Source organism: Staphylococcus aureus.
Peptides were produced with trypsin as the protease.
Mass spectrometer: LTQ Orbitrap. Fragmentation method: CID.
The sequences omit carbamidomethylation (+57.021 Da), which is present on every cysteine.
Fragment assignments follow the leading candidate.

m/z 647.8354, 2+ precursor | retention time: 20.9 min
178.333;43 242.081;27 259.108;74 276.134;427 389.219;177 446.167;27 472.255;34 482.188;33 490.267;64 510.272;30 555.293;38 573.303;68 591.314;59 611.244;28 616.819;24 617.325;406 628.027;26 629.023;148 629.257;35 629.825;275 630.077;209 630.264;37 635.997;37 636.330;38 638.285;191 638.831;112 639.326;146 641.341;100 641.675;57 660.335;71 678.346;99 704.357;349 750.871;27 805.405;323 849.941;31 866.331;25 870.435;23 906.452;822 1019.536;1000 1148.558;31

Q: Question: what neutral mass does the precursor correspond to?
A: 1293.656 Da, which is the difference m/z − 1.00728 multiplied by 2.

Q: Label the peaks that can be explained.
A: y10 1019.536 | y9 906.452 | b2 276.134 | y6 617.325 | y7 704.357 | y8 805.405 | b3 389.219 | prec-17^2 639.326 | prec-18^2 638.831 | b6 678.346 | b2-17 259.108 | b6-18 660.335 | b5-18 573.303 | b4 490.267 | b5 591.314 | b4-18 472.255 | b11 1148.558 | y10^2 510.272

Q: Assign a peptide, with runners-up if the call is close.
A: {"FQITTSPGSTQK": "very strong"}

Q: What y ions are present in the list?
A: y6, y7, y8, y9 and y10.